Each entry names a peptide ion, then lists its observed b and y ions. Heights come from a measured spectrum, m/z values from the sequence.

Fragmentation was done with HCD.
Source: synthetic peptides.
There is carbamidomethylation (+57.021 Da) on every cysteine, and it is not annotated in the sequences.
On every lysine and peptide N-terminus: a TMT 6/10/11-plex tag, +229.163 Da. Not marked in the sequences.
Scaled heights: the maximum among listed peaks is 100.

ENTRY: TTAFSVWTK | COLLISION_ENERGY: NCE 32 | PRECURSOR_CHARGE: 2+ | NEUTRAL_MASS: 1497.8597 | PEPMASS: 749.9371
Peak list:
331.218 = 52 b1; 376.276 = 65 y1; 432.266 = 38 b2; 477.323 = 67 y2; 503.303 = 63 b3
650.371 = 57 b4; 663.403 = 100 y3; 737.403 = 67 b5; 762.471 = 33 y4; 836.472 = 70 b6
849.503 = 62 y5; 996.572 = 48 y6; 1022.551 = 36 b7; 1067.609 = 32 y7; 1123.599 = 20 b8
1168.656 = 46 y8

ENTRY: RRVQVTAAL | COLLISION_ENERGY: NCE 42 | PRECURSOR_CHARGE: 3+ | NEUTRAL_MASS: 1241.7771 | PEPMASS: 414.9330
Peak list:
132.102 = 100 y1; 203.139 = 16 y2; 271.690 = 9 b2^2; 321.224 = 11 b3^2; 385.253 = 38 b4^2
386.271 = 6 b1; 434.788 = 17 b5^2; 485.311 = 65 b6^2; 520.830 = 21 b7^2; 556.349 = 2 b8^2
769.499 = 2 b4; 969.616 = 2 b6

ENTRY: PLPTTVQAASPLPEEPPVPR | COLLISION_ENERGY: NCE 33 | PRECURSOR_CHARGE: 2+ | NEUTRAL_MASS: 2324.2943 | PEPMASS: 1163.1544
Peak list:
175.119 = 5 y1; 272.172 = 5 y2; 440.307 = 95 b2; 565.346 = 100 y5; 638.407 = 10 b4
694.388 = 10 y6; 739.455 = 15 b5; 838.524 = 15 b6; 920.484 = 15 y8; 966.582 = 10 b7
1037.619 = 10 b8; 1108.656 = 15 b9; 1130.620 = 20 y10; 1195.688 = 15 b10; 1217.652 = 10 y11
1288.690 = 5 y12; 1359.727 = 5 y13; 1405.825 = 5 b12; 1487.785 = 5 y14; 1760.963 = 5 b15
1886.002 = 10 y18

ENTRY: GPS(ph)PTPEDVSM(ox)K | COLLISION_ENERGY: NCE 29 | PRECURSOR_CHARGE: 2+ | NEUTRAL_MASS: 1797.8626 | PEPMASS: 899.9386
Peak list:
287.192 = 56 b1; 376.276 = 37 y1; 384.244 = 7 b2; 523.311 = 7 y2; 525.771 = 9 y7^2
551.243 = 46 b3; 610.343 = 14 y3; 709.412 = 37 y4; 749.343 = 11 b5; 756.846 = 6 y11^2
824.439 = 8 y5; 1050.534 = 51 y7; 1090.466 = 21 b8; 1248.634 = 100 y9

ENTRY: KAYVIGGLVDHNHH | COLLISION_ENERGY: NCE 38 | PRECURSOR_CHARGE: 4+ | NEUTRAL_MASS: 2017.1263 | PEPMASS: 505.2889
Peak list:
156.077 = 100 y1; 272.622 = 4 y4^2; 293.136 = 5 y2; 294.218 = 8 b1^2; 329.736 = 10 b2^2
330.136 = 2 y5^2; 379.670 = 2 y6^2; 407.179 = 6 y3; 411.268 = 43 b3^2; 460.802 = 50 b4^2
517.344 = 21 b5^2; 537.992 = 3 b11^3; 544.237 = 6 y4; 545.855 = 32 b6^2; 574.366 = 71 b7^2
576.007 = 2 b12^3; 587.428 = 3 b1; 621.693 = 1 b13^3; 630.908 = 12 b8^2; 658.465 = 2 b2
659.264 = 6 y5; 680.442 = 3 b9^2; 737.955 = 15 b10^2; 758.333 = 3 y6; 821.529 = 4 b3
920.597 = 3 b4; 1033.681 = 1 b5; 1147.724 = 3 b7

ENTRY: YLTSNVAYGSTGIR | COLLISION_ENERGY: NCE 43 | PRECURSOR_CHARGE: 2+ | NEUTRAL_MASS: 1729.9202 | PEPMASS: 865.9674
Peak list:
175.119 = 59 y1; 288.203 = 5 y2; 345.224 = 14 y3; 393.234 = 100 b1; 446.272 = 9 y4
506.318 = 34 b2; 533.304 = 5 y5; 590.326 = 10 y6; 607.365 = 18 b3; 694.397 = 15 b4
753.389 = 7 y7; 808.440 = 48 b5; 824.426 = 11 y8; 907.509 = 14 b6; 923.495 = 6 y9
978.546 = 13 b7; 1037.537 = 5 y10; 1124.569 = 8 y11; 1141.609 = 2 b8; 1198.631 = 1 b9
1225.617 = 9 y12; 1338.701 = 8 y13

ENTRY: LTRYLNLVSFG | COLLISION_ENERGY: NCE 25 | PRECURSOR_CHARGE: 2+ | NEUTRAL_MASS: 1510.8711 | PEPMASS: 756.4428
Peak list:
223.108 = 20 y2; 310.140 = 18 y3; 343.254 = 6 b1; 409.208 = 4 y4; 438.779 = 2 b5^2
495.800 = 6 b6^2; 552.342 = 29 b7^2; 600.403 = 2 b3; 601.877 = 100 b8^2; 645.393 = 81 b9^2
718.927 = 49 b10^2; 749.419 = 4 y7; 876.550 = 4 b5; 990.593 = 3 b6; 1103.677 = 5 b7
1169.631 = 3 y10; 1202.746 = 14 b8; 1289.778 = 5 b9

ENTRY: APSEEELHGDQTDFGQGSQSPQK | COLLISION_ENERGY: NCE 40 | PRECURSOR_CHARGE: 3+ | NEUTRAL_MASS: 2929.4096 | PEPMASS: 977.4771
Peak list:
301.207 = 48 b1; 376.276 = 48 y1; 398.260 = 3 b2; 485.292 = 7 b3; 504.334 = 12 y2
561.785 = 11 b8^2; 590.296 = 7 b9^2; 601.387 = 83 y3; 614.335 = 23 b4; 647.809 = 22 b10^2
688.419 = 33 y4; 711.839 = 6 b11^2; 743.377 = 39 b5; 762.362 = 1 b12^2; 816.478 = 6 y5
819.876 = 13 b13^2; 872.420 = 100 b6; 893.410 = 2 b14^2; 903.510 = 6 y6; 921.921 = 2 b15^2
960.531 = 15 y7; 985.504 = 50 b7; 1088.590 = 2 y8; 1122.563 = 6 b8; 1145.611 = 7 y9
1179.584 = 1 b9; 1292.680 = 4 y10; 1294.611 = 4 b10

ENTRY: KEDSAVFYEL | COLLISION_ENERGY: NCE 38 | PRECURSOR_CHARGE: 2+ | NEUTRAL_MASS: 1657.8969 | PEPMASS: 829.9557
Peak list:
132.102 = 3 y1; 261.145 = 2 y2; 424.208 = 1 y3; 495.287 = 88 b5^2; 544.821 = 100 b6^2
587.428 = 4 b1; 618.355 = 57 b7^2; 699.887 = 9 b8^2; 716.471 = 2 b2; 764.408 = 6 b9^2
831.498 = 8 b3; 918.530 = 5 b4; 989.567 = 15 b5; 1088.635 = 12 b6; 1235.704 = 6 b7

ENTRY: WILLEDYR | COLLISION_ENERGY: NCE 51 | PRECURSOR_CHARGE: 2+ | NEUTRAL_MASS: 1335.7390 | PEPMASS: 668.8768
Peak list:
175.119 = 73 y1; 338.182 = 100 y2; 348.172 = 2 y5^2; 416.250 = 62 b1; 453.209 = 3 y3
529.334 = 35 b2; 642.418 = 15 b3; 755.502 = 2 b4; 808.420 = 1 y6

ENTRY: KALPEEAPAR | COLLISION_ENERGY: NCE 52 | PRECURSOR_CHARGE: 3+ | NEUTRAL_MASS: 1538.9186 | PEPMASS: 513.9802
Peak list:
175.119 = 100 y1; 246.156 = 6 y2; 294.218 = 85 b1^2; 329.736 = 74 b2^2; 343.209 = 33 y3
386.278 = 70 b3^2; 414.246 = 61 y4; 434.805 = 4 b4^2; 499.326 = 32 b5^2; 543.289 = 19 y5
563.847 = 11 b6^2; 587.428 = 26 b1; 658.465 = 10 b2; 672.331 = 7 y6; 769.384 = 18 y7
771.549 = 5 b3; 882.468 = 2 y8; 953.505 = 4 y9

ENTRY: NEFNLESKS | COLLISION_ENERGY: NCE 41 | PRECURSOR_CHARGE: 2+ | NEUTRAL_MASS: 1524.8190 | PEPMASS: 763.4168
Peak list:
344.213 = 69 b1; 463.308 = 24 y2; 473.256 = 99 b2; 550.340 = 52 y3; 620.324 = 49 b3
679.382 = 32 y4; 710.895 = 5 b8^2; 734.367 = 100 b4; 792.466 = 18 y5; 847.451 = 33 b5
906.509 = 13 y6; 976.494 = 34 b6; 1053.578 = 11 y7; 1063.526 = 14 b7; 1182.620 = 4 y8

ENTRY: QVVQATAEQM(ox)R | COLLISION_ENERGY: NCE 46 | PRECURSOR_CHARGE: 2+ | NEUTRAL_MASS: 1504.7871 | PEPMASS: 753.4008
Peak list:
175.119 = 40 y1; 358.229 = 100 b1; 457.297 = 63 b2; 556.366 = 43 b3; 684.424 = 35 b4
755.461 = 19 b5; 856.509 = 12 b6; 927.546 = 6 b7; 1056.589 = 7 b8

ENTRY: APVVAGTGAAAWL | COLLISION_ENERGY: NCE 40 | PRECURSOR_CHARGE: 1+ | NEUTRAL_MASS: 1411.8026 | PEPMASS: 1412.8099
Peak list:
301.207 = 100 b1; 318.181 = 2 y2; 398.260 = 38 b2; 497.328 = 63 b3; 596.397 = 35 b4
667.434 = 14 b5; 724.456 = 8 b6; 825.503 = 5 b7; 882.525 = 10 b8; 953.562 = 7 b9
1024.599 = 2 b10